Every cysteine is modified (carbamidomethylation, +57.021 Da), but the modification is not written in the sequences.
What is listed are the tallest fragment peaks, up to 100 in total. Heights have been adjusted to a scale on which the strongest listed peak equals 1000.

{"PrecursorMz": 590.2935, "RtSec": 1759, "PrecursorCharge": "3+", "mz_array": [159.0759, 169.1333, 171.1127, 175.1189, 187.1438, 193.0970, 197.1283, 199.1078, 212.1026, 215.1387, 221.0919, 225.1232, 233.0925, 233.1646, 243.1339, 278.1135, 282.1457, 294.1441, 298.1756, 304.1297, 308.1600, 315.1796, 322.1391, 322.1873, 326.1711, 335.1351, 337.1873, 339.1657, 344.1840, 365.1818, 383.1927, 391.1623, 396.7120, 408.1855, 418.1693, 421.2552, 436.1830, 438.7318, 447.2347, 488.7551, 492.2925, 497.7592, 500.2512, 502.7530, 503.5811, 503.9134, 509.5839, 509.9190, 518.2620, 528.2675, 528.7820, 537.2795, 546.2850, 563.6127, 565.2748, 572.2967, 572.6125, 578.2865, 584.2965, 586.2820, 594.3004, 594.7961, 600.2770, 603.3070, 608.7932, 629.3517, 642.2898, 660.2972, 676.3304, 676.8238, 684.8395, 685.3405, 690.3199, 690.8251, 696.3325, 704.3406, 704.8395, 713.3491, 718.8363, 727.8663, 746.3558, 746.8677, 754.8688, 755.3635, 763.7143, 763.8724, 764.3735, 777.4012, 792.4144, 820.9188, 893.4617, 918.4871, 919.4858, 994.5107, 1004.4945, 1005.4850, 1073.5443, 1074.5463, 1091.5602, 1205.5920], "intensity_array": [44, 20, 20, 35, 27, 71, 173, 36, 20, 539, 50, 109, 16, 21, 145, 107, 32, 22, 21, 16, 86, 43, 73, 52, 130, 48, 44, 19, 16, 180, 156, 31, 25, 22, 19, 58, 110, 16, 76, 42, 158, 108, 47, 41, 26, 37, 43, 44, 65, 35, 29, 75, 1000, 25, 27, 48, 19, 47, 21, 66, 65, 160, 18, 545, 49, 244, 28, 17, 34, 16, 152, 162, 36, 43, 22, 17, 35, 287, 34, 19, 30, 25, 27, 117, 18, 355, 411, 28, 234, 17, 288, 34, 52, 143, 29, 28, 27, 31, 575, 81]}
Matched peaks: 175.1189 [y1 +R], 322.1873 [y2 +F], 421.2552 [y3 +V], 492.2925 [y4 +A], 629.3517 [y5 +H], 315.1796 [y5 2+], 792.4144 [y6 +Y], 396.7120 [y6 2+], 893.4617 [y7 +T], 447.2347 [y7 2+], 994.5107 [y8 +T], 497.7592 [y8 2+], 1091.5602 [y9 +P], 546.2850 [y9 2+], 603.3070 [y10 2+ +N], 684.8395 [y11 2+ +Y], 713.3491 [y12 2+ +G], 763.8724 [y13 2+ +T], 509.5839 [y13 3+], 243.1339 [b2 +EL], 344.1840 [b3 +T], 488.7551 [y8-H2O 2+], 1073.5443 [y9-H2O], 1074.5463 [y9-NH3], 537.2795 [y9-H2O 2+], 594.3004 [y10-H2O 2+], 594.7961 [y10-NH3 2+], 676.3304 [y11-NH3 2+], 704.3406 [y12-H2O 2+], 704.8395 [y12-NH3 2+], 754.8688 [y13-H2O 2+], 755.3635 [y13-NH3 2+], 225.1232 [b2-H2O], 326.1711 [b3-H2O], 383.1927 [b4-H2O], 660.2972 [b6-H2O], 215.1387 [a2], 159.0759 [internal TG], 171.1127 [internal AV], 193.0970 [internal GY-CO], 199.1078 [internal PT], 212.1026 [internal NP], 221.0919 [internal GY], 278.1135 [internal YN], 304.1297 [internal TGY-H2O], 322.1391 [internal TGY], 335.1351 [internal GYN], 436.1830 [internal TGYN], 600.2770 [internal PTTYH], 509.9190 [y13 3+ 13C], 685.3405 [y11 2+ 13C], 764.3735 [y13 2+ 13C]
Match: ELTGYNPTTYHAVFR (99%)
Formula: C81H117N21O24
Calculated mass: 1767.8580 Da
Error: +0.4 ppm
Bonds covered: 13 of 14
Protein match: Bacterial extracellular solute-binding protein (FEAC_15970, A0A0D8FTR0)
Position in protein: 282-296
Cleavage: one end was not made by the enzyme

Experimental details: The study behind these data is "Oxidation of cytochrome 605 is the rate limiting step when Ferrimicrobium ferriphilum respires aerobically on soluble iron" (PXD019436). Derived from Ferrimicrobium acidiphilum DSM 19497. Recorded for this sample: strain: DSM 19497; material: cells. Enzymatic digestion was performed using trypsin. Measured on Orbitrap Fusion (HCD).